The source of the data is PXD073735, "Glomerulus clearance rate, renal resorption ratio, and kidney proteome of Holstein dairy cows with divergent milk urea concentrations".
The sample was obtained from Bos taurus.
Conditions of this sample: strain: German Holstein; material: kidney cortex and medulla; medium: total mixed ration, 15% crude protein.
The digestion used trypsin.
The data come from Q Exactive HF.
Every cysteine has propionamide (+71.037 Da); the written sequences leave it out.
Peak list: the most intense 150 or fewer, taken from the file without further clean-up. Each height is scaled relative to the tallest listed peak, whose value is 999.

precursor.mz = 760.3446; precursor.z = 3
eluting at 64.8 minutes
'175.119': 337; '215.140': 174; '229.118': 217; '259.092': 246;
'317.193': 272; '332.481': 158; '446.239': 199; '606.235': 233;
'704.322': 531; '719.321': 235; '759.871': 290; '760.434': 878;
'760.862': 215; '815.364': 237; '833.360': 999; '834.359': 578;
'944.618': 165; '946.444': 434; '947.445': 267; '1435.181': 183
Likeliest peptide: M(ox)AQQMLDLEEQLEEEEAAR - tentative; or MAQQM(ox)LDLEEQLEEEEAAR - tentative
These differ only in where the modification sits.
Source protein: Myosin-11 (MYH11, A0A3Q1LWN6)
Position in protein: 955-973
Ion assignments for the leading candidate: 175.119 is y1 | 229.118 is LD internal | 259.092 is EE internal | 317.193 is y3 | 446.239 is y4 | 606.235 is b5 | 704.322 is y6 | 719.321 is b6 | 815.364 is y7-H2O | 833.360 is y7 | 834.359 is y7 isotope | 946.444 is y8 | 947.445 is y8 isotope